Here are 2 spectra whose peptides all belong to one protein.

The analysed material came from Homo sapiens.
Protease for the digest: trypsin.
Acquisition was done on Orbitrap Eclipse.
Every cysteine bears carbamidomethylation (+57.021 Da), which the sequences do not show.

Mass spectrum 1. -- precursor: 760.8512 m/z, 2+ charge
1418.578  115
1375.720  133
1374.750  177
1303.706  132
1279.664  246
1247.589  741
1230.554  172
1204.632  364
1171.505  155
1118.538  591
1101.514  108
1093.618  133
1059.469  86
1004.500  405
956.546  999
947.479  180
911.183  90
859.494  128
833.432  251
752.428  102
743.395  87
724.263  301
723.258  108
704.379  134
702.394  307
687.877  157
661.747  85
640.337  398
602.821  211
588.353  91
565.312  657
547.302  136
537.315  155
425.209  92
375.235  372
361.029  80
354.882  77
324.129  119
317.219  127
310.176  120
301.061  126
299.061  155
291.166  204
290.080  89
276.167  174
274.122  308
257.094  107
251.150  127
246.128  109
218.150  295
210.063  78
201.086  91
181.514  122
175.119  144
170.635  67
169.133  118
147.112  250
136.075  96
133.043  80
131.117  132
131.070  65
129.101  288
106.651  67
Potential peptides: {"LCENGNMNNVVTR": "99%"}
Ion assignments:
imm(C(cam))	133.043
y1	175.119
a2	246.128
b2	274.122
y2	276.167
y3	375.235
y5	588.353
y6	702.394
y7	833.432
y8	947.479
y9	1004.500
y10-17	1101.514
y10	1118.538
y11-17	1230.554
y11	1247.589

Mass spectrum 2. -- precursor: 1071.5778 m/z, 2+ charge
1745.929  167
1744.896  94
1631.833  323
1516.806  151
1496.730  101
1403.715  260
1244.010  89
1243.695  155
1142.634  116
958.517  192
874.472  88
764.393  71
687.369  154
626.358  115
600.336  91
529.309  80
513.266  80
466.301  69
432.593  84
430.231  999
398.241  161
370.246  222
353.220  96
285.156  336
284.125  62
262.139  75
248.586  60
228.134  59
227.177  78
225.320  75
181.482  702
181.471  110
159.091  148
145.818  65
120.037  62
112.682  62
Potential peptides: {"IGNILDLCTALSALSGIPADK": "99%"}
Ion assignments:
internal IL	227.177
internal NI	228.134
y2	262.139
internal PAD	284.125
b3	285.156
a4	370.246
b4	398.241
y4	430.231
y6	600.336
b6	626.358
y7	687.369
y10	958.517
y12	1142.634
y13	1243.695
y14	1403.715
y15	1516.806
y16	1631.833
y17	1744.896

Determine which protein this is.
Ubiquitin carboxyl-terminal hydrolase 15 (USP15, Q9Y4E8).

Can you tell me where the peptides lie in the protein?
LCENGNMNNVVTR (138-150), IGNILDLCTALSALSGIPADK (499-519).

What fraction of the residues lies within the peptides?
Sequence coverage is 3% (34 of 981 residues).